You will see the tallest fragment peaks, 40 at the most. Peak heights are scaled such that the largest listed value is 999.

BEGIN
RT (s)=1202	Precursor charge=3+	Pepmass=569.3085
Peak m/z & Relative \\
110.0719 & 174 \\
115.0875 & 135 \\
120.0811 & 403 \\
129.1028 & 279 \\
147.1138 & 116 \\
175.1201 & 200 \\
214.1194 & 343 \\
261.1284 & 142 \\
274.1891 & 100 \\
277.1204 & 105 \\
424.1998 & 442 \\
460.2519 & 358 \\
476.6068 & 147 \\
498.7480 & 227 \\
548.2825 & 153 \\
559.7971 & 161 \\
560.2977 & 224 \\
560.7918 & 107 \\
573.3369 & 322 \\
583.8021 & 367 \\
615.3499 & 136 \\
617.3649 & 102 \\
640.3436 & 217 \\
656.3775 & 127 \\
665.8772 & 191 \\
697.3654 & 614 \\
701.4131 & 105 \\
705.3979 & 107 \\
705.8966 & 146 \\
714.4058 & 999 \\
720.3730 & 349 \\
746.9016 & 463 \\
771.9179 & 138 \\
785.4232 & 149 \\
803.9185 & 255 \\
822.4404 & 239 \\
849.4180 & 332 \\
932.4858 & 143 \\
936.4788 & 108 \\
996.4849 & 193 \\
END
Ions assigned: 697.37 [y12++], 746.90 [y13++], 583.80 [y10++], 214.12 [b2], 803.92 [y14++], 640.34 [y11++], 175.12 [y1], 548.28 [y9++]
Ranking:
- VNVNIAATSVENYRR, 99%
Modifications: none | Elemental formula: C72H120N24O24 | Error: +7.6 ppm | Bonds covered: 7 of 14 | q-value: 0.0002 | Neutral mass: 1704.904 Da | Residues the ladder does not order: A7-R14
Likely also present: AAFEM[Oxidation]IGEVR, 2+, precursor 569.78. Ions: 274.19 [y2], 460.25 [y4], 573.34 [y5], 720.37 [y6], 849.42 [y7], 996.48 [y8]

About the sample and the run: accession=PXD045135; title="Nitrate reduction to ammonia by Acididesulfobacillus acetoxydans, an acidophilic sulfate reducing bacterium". The sample under study is from Acididesulfobacillus acetoxydans. Sample conditions: strain: DSM 29876; material: cells; medium: anoxic basal medium with glycerol and yeast extract; time: mid-exponential phase; treatment: nitrate as electron acceptor (20 mM nitrate). Digestion protease: trypsin. Acquisition: HCD on Orbitrap Exploris 480.